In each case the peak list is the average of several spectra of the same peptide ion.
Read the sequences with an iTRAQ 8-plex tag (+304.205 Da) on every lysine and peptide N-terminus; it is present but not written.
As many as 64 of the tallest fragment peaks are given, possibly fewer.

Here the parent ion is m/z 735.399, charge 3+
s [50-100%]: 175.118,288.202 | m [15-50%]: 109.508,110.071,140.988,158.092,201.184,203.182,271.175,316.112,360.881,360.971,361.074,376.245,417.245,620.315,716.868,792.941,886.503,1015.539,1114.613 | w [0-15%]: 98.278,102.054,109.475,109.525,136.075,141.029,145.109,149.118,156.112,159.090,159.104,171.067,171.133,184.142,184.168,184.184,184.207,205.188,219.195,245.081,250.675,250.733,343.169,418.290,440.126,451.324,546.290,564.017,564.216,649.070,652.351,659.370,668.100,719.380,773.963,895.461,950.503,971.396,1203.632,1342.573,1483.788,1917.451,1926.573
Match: AEDVTNRVENLLEELR - almost certain, 99%
Protein's organism: Arabidopsis thaliana; Order taken from the database: E2-D3, T5-R7
Peak assignments: imm E 102.054, y1-NH3 158.092, y1 175.118, int ED 245.081, y2-NH3 271.175, y2 288.202, b1 376.245, y3 417.245, y4 546.290, b3 620.315, y5 659.370, b10 2+ 716.868, b4 719.380, y13 2+ 792.941, y7 886.503, y8 1015.539, y9 1114.613

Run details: Species sampled: Arabidopsis thaliana. Spectra were acquired by HCD fragmentation.